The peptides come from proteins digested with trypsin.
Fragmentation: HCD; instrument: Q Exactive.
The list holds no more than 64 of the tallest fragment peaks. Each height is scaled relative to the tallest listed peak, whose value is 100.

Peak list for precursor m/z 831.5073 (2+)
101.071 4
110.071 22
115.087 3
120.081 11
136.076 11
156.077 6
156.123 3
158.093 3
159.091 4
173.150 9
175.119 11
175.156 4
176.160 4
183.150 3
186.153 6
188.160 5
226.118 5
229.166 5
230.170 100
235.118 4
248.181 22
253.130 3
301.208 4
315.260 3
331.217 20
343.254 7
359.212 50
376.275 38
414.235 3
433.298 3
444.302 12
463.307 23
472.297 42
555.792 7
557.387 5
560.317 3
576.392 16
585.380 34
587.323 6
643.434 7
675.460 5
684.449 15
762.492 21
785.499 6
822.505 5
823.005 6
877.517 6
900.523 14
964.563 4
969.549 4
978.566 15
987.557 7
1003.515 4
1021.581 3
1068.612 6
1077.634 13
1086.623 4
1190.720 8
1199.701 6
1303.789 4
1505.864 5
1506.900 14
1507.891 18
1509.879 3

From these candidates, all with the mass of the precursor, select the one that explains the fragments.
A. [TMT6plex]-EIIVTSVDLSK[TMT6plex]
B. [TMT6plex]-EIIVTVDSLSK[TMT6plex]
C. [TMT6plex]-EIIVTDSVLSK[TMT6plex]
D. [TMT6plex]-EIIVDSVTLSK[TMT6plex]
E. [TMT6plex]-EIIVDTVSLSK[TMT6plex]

The answer is C. b and y ions with a match: 15 for A, 15 for B, 18 for C, 13 for D and 15 for E.

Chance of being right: 99%
Labelled peaks: whole tag at 230.170, a(1) at 331.217, b(1) at 359.212, y(1) at 376.275, a(2) at 444.302, y(2) at 463.307, b(2) at 472.297, a(3) at 557.387, y(3) at 576.392, b(3) at 585.380, y(4) at 675.460, b(4) at 684.449, y(5) at 762.492, b(5) at 785.499, precursor-H2O 2+ at 822.505, precursor-H2O 2+ isotope at 823.005, y(6) at 877.517, b(6) at 900.523, b(7)-H2O at 969.549, y(7) at 978.566, b(7) at 987.557, b(8)-H2O at 1068.612, y(8) at 1077.634, b(8) at 1086.623, y(9) at 1190.720, b(9) at 1199.701